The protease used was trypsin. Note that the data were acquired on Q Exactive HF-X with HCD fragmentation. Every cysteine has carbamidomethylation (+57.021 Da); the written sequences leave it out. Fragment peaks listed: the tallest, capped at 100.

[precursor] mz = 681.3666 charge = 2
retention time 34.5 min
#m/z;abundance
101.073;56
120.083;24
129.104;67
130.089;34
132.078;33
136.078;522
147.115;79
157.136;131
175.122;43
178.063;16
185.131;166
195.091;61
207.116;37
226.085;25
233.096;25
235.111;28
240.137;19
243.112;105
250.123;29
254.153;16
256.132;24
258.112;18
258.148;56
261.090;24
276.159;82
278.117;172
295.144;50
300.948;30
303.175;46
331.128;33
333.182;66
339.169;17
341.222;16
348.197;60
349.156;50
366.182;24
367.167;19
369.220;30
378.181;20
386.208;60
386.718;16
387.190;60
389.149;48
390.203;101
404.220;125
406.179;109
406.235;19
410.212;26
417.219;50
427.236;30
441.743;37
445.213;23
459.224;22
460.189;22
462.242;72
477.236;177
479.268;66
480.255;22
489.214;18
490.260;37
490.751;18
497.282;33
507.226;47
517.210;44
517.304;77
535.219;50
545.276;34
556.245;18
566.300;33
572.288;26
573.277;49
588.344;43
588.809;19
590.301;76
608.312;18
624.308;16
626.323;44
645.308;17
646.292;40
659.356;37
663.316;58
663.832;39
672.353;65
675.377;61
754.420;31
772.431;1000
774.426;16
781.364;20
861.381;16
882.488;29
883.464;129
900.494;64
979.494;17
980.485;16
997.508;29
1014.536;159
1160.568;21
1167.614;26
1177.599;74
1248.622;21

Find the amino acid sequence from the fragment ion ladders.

Precursor neutral mass is 1360.719 Da (m/z 681.3666, charge state 2+).

y ions read from the C-terminal end; the starting point is water plus a proton (19.018):
y1 147.115: +128.097 = K
y2 276.159: +129.044 = E
y3 404.220: +128.061 = Q
y4 517.304: +113.084 = L/I
y5 588.344: +71.040 = A
y6 675.377: +87.033 = S
y7 772.431: +97.054 = P
y8 900.494: +128.063 = Q
y9 1014.536: +114.042 = N
y10 1177.599: +163.063 = Y
Step from the last y ion to MH+: 184.13 = a mass that would fit A + L/I

Reading from the N-terminal end, the b series starts at a proton (1.007):
b2 185.131: +184.124 = a mass that would fit A + L/I
b3 348.197: +163.066 = Y
b4 462.242: +114.045 = N
b5 590.301: +128.059 = Q

What the steps support is [gap 184.124]YNQPSALQEK; they leave the rest open. Leu and Ile weigh the same, so both are written L.

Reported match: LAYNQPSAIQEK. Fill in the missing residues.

LA accounts for the 184.124 gap (calc. 184.121).
Peptide mass: 1360.699 Da (calculated).

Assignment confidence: firm, 99%
Fragment matches:
m/z 101.073: immonium Q
m/z 129.104: y1-18
m/z 130.089: y1-17
m/z 136.078: immonium Y
m/z 147.115: y1
m/z 157.136: a2
m/z 185.131: b2
m/z 207.116: int AY-28
m/z 235.111: int AY
m/z 243.112: int NQ
m/z 250.123: int YN-28
m/z 256.132: int PSA
m/z 258.112: int QE
m/z 258.148: y2-18
m/z 276.159: y2
m/z 278.117: int YN
m/z 348.197: b3
m/z 349.156: int AYN
m/z 369.220: int PSAI
m/z 386.208: y3-18
m/z 386.718: y7^2
m/z 387.190: y3-17
m/z 404.220: y3
m/z 406.179: int YNQ
m/z 441.743: y8-18^2
m/z 445.213: b4-17
m/z 462.242: b4
m/z 497.282: int PSAIQ
m/z 517.304: y4
m/z 572.288: b5-18
m/z 573.277: b5-17
m/z 588.344: y5
m/z 590.301: b5
m/z 626.323: int PSAIQE
m/z 675.377: y6
m/z 754.420: y7-18
m/z 772.431: y7
m/z 882.488: y8-18
m/z 883.464: y8-17
m/z 900.494: y8
m/z 997.508: y9-17
m/z 1014.536: y9
m/z 1160.568: y10-17
m/z 1177.599: y10